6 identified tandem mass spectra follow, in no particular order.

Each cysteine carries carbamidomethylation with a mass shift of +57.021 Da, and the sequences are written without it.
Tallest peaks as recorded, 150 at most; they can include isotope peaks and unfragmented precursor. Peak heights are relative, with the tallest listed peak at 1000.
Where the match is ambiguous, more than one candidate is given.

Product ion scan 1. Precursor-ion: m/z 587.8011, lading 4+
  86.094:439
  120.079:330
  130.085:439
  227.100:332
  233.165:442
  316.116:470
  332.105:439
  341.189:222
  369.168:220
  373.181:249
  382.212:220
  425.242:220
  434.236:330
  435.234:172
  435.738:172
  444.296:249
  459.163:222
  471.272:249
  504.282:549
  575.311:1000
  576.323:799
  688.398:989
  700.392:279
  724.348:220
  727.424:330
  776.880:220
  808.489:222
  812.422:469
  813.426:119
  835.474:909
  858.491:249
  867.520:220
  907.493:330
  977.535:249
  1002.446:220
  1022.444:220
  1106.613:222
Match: NSAQIANLVSEDEAAFLASLER
Match confidence: strong, 90%
Alternatives: none close
Monoisotopic mass: 2347.1656 Da; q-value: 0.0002; Protein match: Alanine--tRNA ligase, mitochondrial (AARS2, Q5JTZ9); Neutral mass: 2347.175 Da; Stretches of unproven order: N1-L8, V9-E13, S19-R22
Assignments: 86.094 -> L/I immonium; 120.079 -> F immonium; 316.116 -> DEA internal; 504.282 -> y4; 575.311 -> y5; 688.398 -> y6; 812.422 -> b8; 813.426 -> b8 13C; 835.474 -> y7; 977.535 -> y9

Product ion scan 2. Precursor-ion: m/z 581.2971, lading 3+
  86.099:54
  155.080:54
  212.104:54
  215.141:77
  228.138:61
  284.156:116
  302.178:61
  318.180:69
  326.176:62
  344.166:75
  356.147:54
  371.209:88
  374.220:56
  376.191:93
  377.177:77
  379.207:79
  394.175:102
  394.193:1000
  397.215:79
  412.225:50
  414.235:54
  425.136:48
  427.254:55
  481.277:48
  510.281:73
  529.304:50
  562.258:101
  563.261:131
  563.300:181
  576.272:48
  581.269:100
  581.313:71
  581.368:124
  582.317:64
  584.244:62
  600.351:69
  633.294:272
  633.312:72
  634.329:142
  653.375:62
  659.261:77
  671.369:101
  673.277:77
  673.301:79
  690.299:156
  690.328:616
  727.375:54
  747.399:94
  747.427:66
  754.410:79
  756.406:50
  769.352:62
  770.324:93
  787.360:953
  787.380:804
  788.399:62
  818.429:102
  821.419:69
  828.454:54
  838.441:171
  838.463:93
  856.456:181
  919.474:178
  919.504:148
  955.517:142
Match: TSIVQAAAGGVPGGGSNNGK
Match confidence: strong, 90%
Alternatives: none close
Monoisotopic mass: 1740.8755 Da; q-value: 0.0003; Protein match: PDZ and LIM domain protein 7 (PDLIM7, Q9NR12); Neutral mass: 1740.869 Da; Stretches of unproven order: T1-Q5, A8-G10, G15-N17, N18-K20
Assignments: 86.099 -> L/I immonium; 155.080 -> PG internal; 212.104 -> PGG internal; 284.156 -> b3-18; 318.180 -> y3; 394.193 -> y9(2+); 529.304 -> b5; 563.261 -> y14-17(2+); 576.272 -> y6; 633.294 -> y7; 653.375 -> b7-18; 671.369 -> b7; 673.301 -> y8-17; 690.328 -> y8; 769.352 -> y9-18; 787.360 -> y9; 828.454 -> a10; 838.441 -> b10-18; 856.456 -> b10; 955.517 -> b11

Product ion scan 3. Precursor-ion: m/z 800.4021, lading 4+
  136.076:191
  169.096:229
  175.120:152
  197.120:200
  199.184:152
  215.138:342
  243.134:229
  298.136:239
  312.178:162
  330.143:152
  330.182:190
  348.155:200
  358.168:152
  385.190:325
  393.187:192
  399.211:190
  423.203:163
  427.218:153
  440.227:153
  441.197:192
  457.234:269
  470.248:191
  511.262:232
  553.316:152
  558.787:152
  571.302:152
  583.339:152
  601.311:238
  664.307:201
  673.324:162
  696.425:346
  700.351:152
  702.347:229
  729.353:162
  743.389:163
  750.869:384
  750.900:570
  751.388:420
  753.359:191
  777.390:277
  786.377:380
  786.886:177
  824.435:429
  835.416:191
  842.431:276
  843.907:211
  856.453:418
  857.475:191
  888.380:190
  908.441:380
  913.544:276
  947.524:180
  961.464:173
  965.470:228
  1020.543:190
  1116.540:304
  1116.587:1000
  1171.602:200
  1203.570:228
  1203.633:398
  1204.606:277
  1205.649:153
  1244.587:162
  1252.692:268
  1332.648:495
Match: EIAGSLEAALTDVLEDAPAESPYCLLASHR
Match confidence: very strong, 99%
Alternatives: none close
Monoisotopic mass: 3197.5551 Da; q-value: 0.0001; Protein match: Conserved oligomeric Golgi complex subunit 2 (COG2, Q14746); Neutral mass: 3197.579 Da; Stretches of unproven order: E1-I2, A3-L6, L10-D12, V13-L14, P22-Y23
Assignments: 136.076 -> Y immonium; 175.120 -> y1; 215.138 -> a2; 243.134 -> b2; 312.178 -> y2; 348.155 -> SPY internal; 399.211 -> y3; 457.234 -> DVLE internal; 470.248 -> y4; 558.787 -> y9(2+); 571.302 -> b6; 583.339 -> y5; 696.425 -> y6; 700.351 -> b7; 702.347 -> y12(2+); 750.869 -> y13(2+); 777.390 -> y14-18(2+); 786.377 -> y14(2+); 842.431 -> b9; 843.907 -> y15(2+); 856.453 -> y7; 908.441 -> y16(2+); 1116.540 -> y9; 1171.602 -> b12; 1203.570 -> y10; 1332.648 -> y11

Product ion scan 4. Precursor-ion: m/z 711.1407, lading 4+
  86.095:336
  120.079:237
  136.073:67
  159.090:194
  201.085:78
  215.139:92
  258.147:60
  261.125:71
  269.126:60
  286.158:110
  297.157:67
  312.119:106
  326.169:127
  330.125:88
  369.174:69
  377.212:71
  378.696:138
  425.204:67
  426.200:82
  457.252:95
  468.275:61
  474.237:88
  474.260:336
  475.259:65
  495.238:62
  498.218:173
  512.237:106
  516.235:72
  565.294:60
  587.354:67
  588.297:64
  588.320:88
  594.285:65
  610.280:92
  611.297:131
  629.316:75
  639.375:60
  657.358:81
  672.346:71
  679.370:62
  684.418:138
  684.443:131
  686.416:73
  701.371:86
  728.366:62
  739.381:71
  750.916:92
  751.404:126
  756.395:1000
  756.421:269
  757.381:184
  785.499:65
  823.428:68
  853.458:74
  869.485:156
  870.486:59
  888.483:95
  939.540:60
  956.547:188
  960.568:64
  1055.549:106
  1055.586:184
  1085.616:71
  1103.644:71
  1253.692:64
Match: EAEISVPYLTSITALVVWLPANPTEK
Match confidence: strong, 90%
Alternatives: none close
Monoisotopic mass: 2840.5212 Da; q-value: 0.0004; Protein match: Microtubule-associated protein 1A (MAP1A, P78559); Neutral mass: 2840.534 Da; Stretches of unproven order: E1-A2, I4-V6, P7-L15, P20-A21, P23-K26
Assignments: 86.095 -> L/I immonium; 136.073 -> Y immonium; 159.090 -> W immonium; 201.085 -> b2; 215.139 -> LT internal; 258.147 -> y2-18; 261.125 -> PY internal; 286.158 -> VW internal; 312.119 -> b3-18; 330.125 -> b3; 378.696 -> y7(2+); 425.204 -> b4-18; 474.260 -> y4; 475.259 -> PYLT internal; 512.237 -> b5-18; 588.297 -> y5; 610.280 -> PANPTE internal; 611.297 -> b6-18; 629.316 -> b6; 756.395 -> y7; 869.485 -> y8; 870.486 -> y8 13C; 1055.549 -> y9; 1253.692 -> y11

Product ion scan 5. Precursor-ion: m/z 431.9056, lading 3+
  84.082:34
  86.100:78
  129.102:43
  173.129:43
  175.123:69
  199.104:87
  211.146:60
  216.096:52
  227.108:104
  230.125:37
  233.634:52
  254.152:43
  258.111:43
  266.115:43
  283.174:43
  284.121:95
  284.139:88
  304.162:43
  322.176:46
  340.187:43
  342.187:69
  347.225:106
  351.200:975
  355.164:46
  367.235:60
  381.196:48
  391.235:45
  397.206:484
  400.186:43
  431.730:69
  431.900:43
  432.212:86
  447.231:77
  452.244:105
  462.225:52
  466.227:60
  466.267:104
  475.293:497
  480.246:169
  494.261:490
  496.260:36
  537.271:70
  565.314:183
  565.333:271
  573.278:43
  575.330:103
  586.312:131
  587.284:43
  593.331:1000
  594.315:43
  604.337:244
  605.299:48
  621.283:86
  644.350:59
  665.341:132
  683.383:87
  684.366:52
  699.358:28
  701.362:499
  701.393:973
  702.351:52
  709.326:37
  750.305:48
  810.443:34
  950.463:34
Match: LPEGPVPEGASLK
Match confidence: very strong, 99%
Alternatives: none close
Monoisotopic mass: 1292.6976 Da; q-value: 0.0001; Protein match: Protein AHNAK2 (AHNAK2, Q8IVF2); Neutral mass: 1292.695 Da; Stretches of unproven order: L1-P2, G9-A10, S11-K13
Assignments: 84.082 -> K-17 immonium; 129.102 -> y1-18; 211.146 -> b2; 254.152 -> GPV internal; 258.111 -> EGA internal; 322.176 -> b3-18; 340.187 -> b3; 342.187 -> y7-18(2+); 347.225 -> y3; 351.200 -> y7(2+); 355.164 -> PEGA internal; 397.206 -> b4; 466.267 -> a5; 475.293 -> y5; 480.246 -> PEGPV internal; 494.261 -> b5; 565.333 -> a6; 575.330 -> b6-18; 586.312 -> y6-18; 593.331 -> b6; 604.337 -> y6; 683.383 -> y7-18; 684.366 -> y7-17; 701.393 -> y7

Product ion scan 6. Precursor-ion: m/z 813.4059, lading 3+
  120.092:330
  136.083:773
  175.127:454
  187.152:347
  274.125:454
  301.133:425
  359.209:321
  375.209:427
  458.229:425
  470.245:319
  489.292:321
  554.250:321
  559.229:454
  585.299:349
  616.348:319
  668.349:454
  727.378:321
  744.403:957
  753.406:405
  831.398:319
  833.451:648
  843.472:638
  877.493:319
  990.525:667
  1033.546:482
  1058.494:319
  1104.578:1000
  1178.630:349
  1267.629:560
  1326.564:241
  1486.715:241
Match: SGSVANNWIEIYNFVQQLAER
Match confidence: strong, 90%
Alternatives: none close
Monoisotopic mass: 2437.2026 Da; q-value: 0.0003; Protein match: Anthrax toxin receptor 2 (ANTXR2, P58335); Neutral mass: 2437.196 Da; Stretches of unproven order: S1-E10, Q17-R21
Assignments: 616.348 -> y5; 727.378 -> y6-17; 744.403 -> y6; 843.472 -> y7; 990.525 -> y8; 1058.494 -> b10; 1104.578 -> y9; 1267.629 -> y10

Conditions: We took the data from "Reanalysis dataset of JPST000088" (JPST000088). Source species: Homo sapiens. Digest: trypsin. Spectrometer: TripleTOF 5600.